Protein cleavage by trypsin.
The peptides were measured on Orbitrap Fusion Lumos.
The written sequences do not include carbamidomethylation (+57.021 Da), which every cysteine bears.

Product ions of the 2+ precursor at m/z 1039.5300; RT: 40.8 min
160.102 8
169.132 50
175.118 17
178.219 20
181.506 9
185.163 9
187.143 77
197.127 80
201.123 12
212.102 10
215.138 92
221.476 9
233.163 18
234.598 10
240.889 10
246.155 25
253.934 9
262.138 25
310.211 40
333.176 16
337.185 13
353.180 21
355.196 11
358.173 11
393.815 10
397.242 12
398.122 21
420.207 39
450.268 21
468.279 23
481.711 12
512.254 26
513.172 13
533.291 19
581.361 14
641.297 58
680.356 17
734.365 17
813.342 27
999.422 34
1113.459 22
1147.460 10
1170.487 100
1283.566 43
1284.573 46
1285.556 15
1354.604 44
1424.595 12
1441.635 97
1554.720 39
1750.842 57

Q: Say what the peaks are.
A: y1 175.118, a2 187.143, b2-H2O 197.127, internal IS 201.123, b2 215.138, y2 246.155, b3-H2O 310.211, y3-NH3 358.173, internal PVIS 397.242, internal PVISA 468.279, y4 512.254, internal PVISAI 581.361, y5 641.297, y7 813.342, y8 999.422, y9 1113.459, y10 1170.487, y11 1283.566, y11 M+1 1284.573, y12 1354.604, y13 1441.635, y14 1554.720, y16 1750.842

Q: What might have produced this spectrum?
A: TLIPVISAIGNWGDEHEAR
Conf.: near certain

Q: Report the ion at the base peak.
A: m/z 1170.487 is assigned as y10, that is, the last 10 residues (GNWGDEHEAR), charge 1+.

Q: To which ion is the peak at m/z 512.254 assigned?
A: m/z 512.254 = y4; the last 4 residues (HEAR), charge 1+.

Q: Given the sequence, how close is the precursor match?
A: A theoretical m/z of 1039.5369 puts the error at -6.6 ppm.